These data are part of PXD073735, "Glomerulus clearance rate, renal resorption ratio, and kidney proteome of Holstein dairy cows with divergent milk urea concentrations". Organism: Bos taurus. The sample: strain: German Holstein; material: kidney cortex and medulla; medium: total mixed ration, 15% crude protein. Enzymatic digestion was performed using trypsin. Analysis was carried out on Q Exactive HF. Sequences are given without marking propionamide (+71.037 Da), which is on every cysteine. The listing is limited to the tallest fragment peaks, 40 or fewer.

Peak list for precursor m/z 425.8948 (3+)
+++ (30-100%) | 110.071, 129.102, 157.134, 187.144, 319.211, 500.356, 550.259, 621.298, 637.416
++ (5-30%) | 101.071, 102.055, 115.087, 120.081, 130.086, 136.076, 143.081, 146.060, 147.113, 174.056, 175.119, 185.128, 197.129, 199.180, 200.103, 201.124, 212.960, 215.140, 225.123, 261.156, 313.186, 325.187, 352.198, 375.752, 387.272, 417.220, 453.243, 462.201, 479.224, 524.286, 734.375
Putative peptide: ALQASALAAW[+31.9898]GGK
Estimated confidence: probable
Not ruled out: nothing close
Mods: dioxidation on W10 | Chemical formula: C56H90N16O18 | Mass error: +0.5 ppm | Explained intensity: 40% | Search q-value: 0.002
Ion assignments: Imm-Q 101.071 | y1-H2O+ 129.102 | y1-NH3+ 130.086 | y1+ 147.113 | a2+ 157.134 | b2+ 185.128 | y3+ 261.156 | b3+ 313.186 | b5-H2O+ 453.243 | y4-NH3+ 462.201 | y4+ 479.224 | b6-H2O+ 524.286 | y5+ 550.259 | y6+ 621.298 | y7+ 734.375